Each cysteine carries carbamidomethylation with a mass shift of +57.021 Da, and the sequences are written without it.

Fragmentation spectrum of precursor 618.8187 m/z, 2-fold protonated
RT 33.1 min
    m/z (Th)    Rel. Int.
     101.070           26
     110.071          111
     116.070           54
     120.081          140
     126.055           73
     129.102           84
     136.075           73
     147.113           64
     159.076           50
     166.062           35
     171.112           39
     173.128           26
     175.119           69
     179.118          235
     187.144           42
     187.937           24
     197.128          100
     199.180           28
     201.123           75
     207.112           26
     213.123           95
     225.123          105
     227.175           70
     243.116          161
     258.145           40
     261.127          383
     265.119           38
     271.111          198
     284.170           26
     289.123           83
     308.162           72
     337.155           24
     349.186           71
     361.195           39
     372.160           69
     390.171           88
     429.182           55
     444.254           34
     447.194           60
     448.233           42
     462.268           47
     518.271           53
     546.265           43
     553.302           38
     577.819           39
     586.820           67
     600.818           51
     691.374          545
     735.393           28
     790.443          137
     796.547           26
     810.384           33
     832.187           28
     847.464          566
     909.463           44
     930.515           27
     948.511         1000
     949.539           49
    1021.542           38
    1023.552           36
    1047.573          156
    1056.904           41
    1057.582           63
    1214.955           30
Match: [+42.0106]-M[+15.9949]VTGVASALSSR (very high)
Modified residues: acetylation on the N-terminus and oxidation on M1 | Molecular formula: C50H89N15O19S | Error: +3.9 ppm | Intensity explained: 65% | From protein: Hemoglobin subunit gamma-2 (HBG2, P69892) | Location: 134-145 | Taxon: Homo sapiens | Residues the ladder does not order: A6-A8
Annotation:
175.119	y1
349.186	y3
462.268	y4
691.374	y7
790.443	y8
847.464	y9
948.511	y10
1047.573	y11
289.123	b2
390.171	b3
447.194	b4
546.265	b5
444.254	y4-H2O
930.515	y10-H2O
225.123	b2-CH4SO
271.111	b2-H2O
372.160	b3-H2O
429.182	b4-H2O
553.302	b6-CH4SO
261.127	a2
586.820	precursor-CH4SO²⁺
159.076	TG internal
171.112	VA internal
173.128	VT-CO internal
201.123	VT internal
258.145	VTG internal

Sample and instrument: Origin (species): Homo sapiens. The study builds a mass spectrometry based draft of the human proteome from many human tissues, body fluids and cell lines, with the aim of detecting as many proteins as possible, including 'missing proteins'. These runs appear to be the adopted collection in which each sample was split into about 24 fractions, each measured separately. Proteins were digested with trypsin. The technique used to fragment the peptides was HCD.